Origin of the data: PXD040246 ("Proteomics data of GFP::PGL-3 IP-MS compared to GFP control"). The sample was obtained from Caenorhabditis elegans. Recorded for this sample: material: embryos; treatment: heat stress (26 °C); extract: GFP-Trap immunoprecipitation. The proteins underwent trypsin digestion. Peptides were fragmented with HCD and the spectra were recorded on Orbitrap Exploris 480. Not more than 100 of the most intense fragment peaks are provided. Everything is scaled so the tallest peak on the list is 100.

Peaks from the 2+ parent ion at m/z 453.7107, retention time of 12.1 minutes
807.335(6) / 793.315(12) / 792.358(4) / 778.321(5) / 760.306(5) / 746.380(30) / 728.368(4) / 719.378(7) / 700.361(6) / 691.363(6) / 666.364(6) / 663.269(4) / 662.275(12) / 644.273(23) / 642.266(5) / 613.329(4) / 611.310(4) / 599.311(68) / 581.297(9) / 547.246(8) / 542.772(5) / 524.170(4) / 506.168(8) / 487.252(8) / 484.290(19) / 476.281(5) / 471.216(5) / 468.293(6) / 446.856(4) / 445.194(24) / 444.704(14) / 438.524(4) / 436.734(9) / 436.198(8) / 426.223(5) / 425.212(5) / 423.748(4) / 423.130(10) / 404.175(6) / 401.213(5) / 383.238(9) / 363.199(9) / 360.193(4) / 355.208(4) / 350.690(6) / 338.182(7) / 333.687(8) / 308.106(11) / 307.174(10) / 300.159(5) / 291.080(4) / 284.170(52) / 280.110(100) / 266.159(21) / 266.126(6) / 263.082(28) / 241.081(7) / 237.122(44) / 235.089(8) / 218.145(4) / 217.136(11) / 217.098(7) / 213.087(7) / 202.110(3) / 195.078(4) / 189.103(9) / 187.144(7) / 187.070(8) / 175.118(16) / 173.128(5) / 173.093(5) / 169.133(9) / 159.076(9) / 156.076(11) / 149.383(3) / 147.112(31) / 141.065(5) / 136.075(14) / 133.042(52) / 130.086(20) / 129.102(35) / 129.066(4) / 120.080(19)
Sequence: C(+57.02)FDTVHK (confidence 99%)
PTMs: carbamidomethylation on C1; Calculated monoisotopic mass: 905.4065 Da; Precursor mass error: +0.3 ppm; Explained intensity: 54%; Protein: RNA polymerase-associated protein CTR9 (ctr-9, Q03560); Protein positions: 377-383; Organism: Caenorhabditis elegans; Measured neutral mass: 905.407 Da; Residues whose order the peaks leave open: none
Peak identities: 120.08 is imm(F), 129.10 is y1-H2O, 130.09 is y1-NH3, 133.04 is a1, 147.11 is y1, 266.16 is y2-H2O, 280.11 is a2, 284.17 is y2, 300.16 is y5++, 308.11 is b2, 338.18 is internal TVH, 383.24 is y3, 423.13 is b3, 444.70 is parent-H2O++, 445.19 is parent-NH3++, 484.29 is y4, 506.17 is b4-H2O, 581.30 is y5-H2O, 599.31 is y5, 728.37 is y6-H2O, 746.38 is y6, 760.31 is b6